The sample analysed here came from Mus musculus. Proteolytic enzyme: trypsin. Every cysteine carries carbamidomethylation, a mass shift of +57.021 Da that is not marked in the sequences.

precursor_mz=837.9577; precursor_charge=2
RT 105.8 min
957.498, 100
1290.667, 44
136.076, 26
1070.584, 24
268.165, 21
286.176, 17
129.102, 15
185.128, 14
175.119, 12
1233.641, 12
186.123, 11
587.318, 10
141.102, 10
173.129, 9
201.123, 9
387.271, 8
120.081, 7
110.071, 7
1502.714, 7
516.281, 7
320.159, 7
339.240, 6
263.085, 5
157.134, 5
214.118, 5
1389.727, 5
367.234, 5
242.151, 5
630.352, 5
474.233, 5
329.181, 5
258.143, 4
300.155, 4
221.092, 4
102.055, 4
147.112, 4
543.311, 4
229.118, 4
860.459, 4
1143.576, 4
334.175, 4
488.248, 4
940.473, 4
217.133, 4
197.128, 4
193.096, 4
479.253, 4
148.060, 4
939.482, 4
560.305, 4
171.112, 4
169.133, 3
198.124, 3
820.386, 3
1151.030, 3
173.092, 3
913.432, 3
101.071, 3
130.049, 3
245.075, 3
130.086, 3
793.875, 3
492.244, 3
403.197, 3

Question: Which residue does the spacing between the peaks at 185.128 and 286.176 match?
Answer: They sit 101.048 apart, and that matches threonine (T) (residue mass 101.048).

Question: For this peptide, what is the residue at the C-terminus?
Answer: Residue: arginine (R).

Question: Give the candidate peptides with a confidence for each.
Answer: IATVGYLPTQ[Deamidated]QDVLR (confidence 0.90); alternatively IATVGYLPTQQ[Deamidated]DVLR (confidence 0.05)
The doubt is over which residue is modified.

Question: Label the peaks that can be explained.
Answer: Q immonium = 101.071, Y immonium = 136.076, a2+ = 157.134, int(AT) = 173.092, int(TV-CO) = 173.129, y1+ = 175.119, b2+ = 185.128, int(GY-CO) = 193.096, int(TV) = 201.123, int(GY) = 221.092, int(TVG) = 258.143, b3-H2O+ = 268.165, b3+ = 286.176, int(VGY) = 320.159, int(ATVG) = 329.181, int(GYL) = 334.175, b4-H2O+ = 367.234, y3+ = 387.271, y8++ = 479.253, b6-H2O+ = 587.318, y5+ = 630.352, y8-H2O+ = 939.482, y8-NH3+ = 940.473, y8+ = 957.498, y9+ = 1070.584, y10+ = 1233.641, y11+ = 1290.667, y12+ = 1389.727

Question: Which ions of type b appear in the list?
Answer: b2 and b3.

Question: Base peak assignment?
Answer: m/z 957.498: y8+, the last 8 residues (PTQQDVLR), charge 1+.